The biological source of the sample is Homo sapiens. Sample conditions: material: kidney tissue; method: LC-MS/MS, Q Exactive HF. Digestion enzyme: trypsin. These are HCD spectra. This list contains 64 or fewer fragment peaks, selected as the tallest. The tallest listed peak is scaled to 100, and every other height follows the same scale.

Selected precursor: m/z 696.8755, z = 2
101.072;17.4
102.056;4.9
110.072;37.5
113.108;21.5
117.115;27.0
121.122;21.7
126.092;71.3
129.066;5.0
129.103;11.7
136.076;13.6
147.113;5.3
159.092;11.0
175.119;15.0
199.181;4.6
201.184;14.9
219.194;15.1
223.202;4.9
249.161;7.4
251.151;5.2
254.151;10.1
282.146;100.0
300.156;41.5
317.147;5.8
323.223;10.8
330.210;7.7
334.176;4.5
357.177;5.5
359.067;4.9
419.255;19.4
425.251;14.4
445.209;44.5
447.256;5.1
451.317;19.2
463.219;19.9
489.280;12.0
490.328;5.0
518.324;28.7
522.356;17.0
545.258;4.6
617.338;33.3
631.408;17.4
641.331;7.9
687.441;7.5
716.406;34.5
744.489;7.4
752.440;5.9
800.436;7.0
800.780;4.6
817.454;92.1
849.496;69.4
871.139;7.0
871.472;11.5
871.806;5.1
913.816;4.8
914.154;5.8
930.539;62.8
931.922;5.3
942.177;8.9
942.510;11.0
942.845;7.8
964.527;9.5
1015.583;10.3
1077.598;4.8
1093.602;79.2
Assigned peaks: 175.119: y1 | 489.280: y4 | 617.338: y5 | 716.406: y6 | 817.454: y7 | 930.539: y8 | 1093.602: y9 | 300.156: b2 | 463.219: b3 | 282.146: b2-H2O | 445.209: b3-H2O | 101.072: imm(Q) | 102.056: imm(E) | 136.076: imm(Y)
Putative peptide: (+42.01)-EKYLTVQNTVR - 0.99
Modifications: acetylation on the N-terminus; Intensity explained: 47%; Cleavages seen: 7 of 10; Protein: Acyl-coenzyme A thioesterase 9, mitochondrial (ACOT9, Q9Y305); Position in protein: 102-112